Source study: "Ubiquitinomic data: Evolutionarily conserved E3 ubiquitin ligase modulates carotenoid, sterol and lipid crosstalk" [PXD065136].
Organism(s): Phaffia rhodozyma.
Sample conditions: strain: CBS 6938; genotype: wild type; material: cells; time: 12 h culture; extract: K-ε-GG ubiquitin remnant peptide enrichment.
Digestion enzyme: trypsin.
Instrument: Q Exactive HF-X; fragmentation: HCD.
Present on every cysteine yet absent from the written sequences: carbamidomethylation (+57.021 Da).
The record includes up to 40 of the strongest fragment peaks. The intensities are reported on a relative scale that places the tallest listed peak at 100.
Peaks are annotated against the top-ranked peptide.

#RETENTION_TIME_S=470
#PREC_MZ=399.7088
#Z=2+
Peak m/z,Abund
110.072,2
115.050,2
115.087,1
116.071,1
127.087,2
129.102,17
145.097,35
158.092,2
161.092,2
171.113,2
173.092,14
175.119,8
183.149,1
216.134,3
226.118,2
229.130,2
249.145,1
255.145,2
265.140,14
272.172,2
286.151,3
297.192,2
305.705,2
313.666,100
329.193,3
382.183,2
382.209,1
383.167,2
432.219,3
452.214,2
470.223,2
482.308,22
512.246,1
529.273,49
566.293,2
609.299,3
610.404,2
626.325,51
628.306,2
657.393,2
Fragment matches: a2 (145.097); y1-NH3 (158.092); b2 (173.092); y1 (175.119); internal PQ (226.118); y4 2+ (265.140); y2-H2O (286.151); y5 2+ (313.666); y3 (432.219); internal PPQE (452.214); y4-NH3 (512.246); y4 (529.273); y5-NH3 (609.299); y5 (626.325)
Assignment: TAPPQER - 98%
Elemental formula: C33H55N11O12
Monoisotopic mass: 797.4032 Da
Share of listed intensity explained: 77%
Bonds covered: 4 of 6
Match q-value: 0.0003
Protein: acireductone dioxygenase (Fe(2+)-requiring) (A0A0F7SSG8)
Measured neutral mass: 797.403 Da
Order not shown by the fragments: T1-A2, Q5-E6